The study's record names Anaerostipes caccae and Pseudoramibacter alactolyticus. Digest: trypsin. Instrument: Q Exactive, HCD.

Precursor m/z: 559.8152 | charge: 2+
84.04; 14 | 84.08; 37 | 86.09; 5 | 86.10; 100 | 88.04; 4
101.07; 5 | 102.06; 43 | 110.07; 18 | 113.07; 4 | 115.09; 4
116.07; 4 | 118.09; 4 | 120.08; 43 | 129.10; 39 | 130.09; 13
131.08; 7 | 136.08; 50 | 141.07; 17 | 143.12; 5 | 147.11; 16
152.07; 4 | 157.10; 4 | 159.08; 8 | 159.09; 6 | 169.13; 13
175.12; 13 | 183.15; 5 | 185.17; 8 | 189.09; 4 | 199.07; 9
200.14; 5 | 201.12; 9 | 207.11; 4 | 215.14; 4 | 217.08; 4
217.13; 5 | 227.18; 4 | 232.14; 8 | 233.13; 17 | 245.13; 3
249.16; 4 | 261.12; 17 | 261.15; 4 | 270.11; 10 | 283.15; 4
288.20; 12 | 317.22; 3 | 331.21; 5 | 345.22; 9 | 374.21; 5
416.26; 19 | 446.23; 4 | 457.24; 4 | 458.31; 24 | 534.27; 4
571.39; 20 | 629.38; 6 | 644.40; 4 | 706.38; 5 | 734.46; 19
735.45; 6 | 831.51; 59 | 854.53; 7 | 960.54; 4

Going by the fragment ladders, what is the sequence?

The precursor at m/z 559.8152, charge 2+, has a neutral mass of 1117.616 Da.

The y series is read from the C-terminus and starts from water plus a proton (19.018):
y1 175.12: +156.10 = R
y2 232.14: +57.02 = G
y3 345.22: +113.08 = L/I
y4 458.31: +113.09 = L/I
y5 571.39: +113.08 = L/I
y6 734.46: +163.07 = Y
y7 831.51: +97.05 = P
Difference between MH+ and the last y ion: 287.11 = a mass that would fit T + W

Together the steps give <gap 287.11>PYLLLGR, with each open stretch written as its mass. Any L could be I.

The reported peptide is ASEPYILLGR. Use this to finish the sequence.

287.11 = ASE (calculated 287.112)
The peptide's calculated mass is 1117.613 Da.

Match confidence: secure, 99%
Fragment ions: imm L/I = 86.10; y(7) = 831.51; imm Y = 136.08; imm E = 102.06; y(4) = 458.31; y(5) = 571.39; y(7) 2+ = 416.26; y(6) = 734.46; internal PY-CO = 233.13; b(2)-H2O = 141.07; internal PY = 261.12; imm E-H2O = 84.04; y(1) = 175.12; b(3)-H2O = 270.11; y(3) = 345.22; internal SE-H2O = 199.07; y(2) = 232.14; b(2) = 159.08; a(2) = 131.08; internal PYI = 374.21; internal IL = 227.18; internal SE = 217.08; internal SE-CO = 189.09